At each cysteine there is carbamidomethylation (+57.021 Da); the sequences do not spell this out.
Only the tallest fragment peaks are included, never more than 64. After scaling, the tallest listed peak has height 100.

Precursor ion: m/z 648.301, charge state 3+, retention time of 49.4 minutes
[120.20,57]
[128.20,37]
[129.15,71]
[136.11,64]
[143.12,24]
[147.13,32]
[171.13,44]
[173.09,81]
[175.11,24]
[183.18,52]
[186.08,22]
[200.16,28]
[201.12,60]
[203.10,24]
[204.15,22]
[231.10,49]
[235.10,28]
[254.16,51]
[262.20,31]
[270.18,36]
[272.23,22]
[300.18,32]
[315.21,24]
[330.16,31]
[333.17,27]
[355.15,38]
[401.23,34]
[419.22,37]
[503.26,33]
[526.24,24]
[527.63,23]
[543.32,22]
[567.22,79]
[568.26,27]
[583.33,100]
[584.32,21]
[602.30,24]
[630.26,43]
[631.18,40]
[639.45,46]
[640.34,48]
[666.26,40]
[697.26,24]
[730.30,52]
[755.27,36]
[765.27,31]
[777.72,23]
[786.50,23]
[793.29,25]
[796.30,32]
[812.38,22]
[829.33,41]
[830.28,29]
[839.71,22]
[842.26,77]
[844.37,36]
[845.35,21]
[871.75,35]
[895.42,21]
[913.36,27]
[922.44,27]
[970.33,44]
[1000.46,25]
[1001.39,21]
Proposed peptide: RLPTDFNEGASN(deam)NTYSR - fairly high
Formula: C81H123N25O31 | Calculated monoisotopic mass: 1941.8817 Da | Explained intensity: 34% | Backbone bonds with an ion: 13 of 16 | Observed mass: 1941.881 Da
Annotation:
120.20  Imm-F
129.15  a1
136.11  Imm-Y
175.11  y1
235.10  b4²⁺
262.20  y2
270.18  b2
526.24  y4
583.33  b5
584.32  b5 13C
640.34  y5
730.30  b6
755.27  y6
842.26  y7
844.37  b7
845.35  b7 13C
913.36  y8
970.33  y9

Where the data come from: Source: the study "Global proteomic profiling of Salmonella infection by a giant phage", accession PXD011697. The sample analysed here came from Salmonella phage SPN3US. Enzyme used for proteolysis: trypsin. Note that the instrument was Orbitrap Fusion Lumos. The fragment scans are low resolution (about ±0.5 m/z).